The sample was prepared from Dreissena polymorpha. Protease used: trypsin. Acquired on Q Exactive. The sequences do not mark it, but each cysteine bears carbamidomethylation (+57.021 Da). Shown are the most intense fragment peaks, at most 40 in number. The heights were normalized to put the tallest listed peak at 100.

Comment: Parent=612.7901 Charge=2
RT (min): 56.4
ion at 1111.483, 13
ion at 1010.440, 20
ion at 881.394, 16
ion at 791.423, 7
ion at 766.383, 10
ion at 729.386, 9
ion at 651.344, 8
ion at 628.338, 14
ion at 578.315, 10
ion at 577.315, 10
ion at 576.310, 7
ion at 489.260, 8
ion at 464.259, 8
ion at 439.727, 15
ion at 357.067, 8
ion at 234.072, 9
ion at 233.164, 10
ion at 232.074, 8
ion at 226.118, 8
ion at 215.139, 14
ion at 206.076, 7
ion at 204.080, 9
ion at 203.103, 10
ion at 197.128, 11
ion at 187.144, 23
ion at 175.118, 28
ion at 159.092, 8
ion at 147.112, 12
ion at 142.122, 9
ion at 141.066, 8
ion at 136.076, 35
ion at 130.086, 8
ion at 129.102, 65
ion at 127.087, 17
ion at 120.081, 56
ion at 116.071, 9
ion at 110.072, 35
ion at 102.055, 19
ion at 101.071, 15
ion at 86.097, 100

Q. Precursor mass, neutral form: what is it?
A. (m/z − 1.00728) × 2 = 1223.566 Da.

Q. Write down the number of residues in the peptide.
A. 10 residues.

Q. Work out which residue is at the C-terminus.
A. It is leucine or isoleucine (L/I).

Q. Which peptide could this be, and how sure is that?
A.
1. ITEDDESFRI 0.99

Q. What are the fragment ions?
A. 86.097 is Imm-L/I, 102.055 is Imm-E, 120.081 is Imm-F, 187.144 is a2, 197.128 is b2-H2O, 215.139 is b2, 651.344 is y5, 766.383 is y6, 881.394 is y7, 1010.440 is y8, 1111.483 is y9

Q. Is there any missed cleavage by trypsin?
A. 1, C-terminal to R9.

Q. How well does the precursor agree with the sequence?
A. With a calculated m/z of 612.7908, the error comes to -1.1 ppm.